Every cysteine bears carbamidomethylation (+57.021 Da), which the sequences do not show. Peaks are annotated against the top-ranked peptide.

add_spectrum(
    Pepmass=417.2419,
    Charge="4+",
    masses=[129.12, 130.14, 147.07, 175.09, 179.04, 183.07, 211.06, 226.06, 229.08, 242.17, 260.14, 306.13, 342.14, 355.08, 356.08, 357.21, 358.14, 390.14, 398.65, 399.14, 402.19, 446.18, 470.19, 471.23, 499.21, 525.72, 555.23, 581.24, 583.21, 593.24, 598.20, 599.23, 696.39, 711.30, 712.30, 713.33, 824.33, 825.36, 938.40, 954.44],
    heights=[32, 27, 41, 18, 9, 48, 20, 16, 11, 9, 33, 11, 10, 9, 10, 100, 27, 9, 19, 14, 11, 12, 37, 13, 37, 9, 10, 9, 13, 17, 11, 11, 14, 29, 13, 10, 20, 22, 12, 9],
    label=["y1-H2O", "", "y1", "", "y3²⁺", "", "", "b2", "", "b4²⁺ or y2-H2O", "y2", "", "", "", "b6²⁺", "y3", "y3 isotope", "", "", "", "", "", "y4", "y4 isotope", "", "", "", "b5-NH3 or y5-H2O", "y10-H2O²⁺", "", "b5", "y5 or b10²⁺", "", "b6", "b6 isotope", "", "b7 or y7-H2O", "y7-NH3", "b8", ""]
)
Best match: KPKEDLLNEELPLK
Match confidence: almost certain
Chemical formula: C75H128N18O24
Mass error: +2.2 ppm
Explained intensity: 59%
Cleavages seen: 8 of 13
From protein: SSU ribosomal protein S1P (Tery_4663, Q10VU3)
Organism: Trichodesmium erythraeum

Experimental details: Derived from Trichodesmium erythraeum IMS101. Sample conditions: strain: IMS101. Proteolysis: trypsin. Measurements were performed with Orbitrap Fusion as the instrument. Fragments were measured at unit resolution, so match them within 0.5 m/z.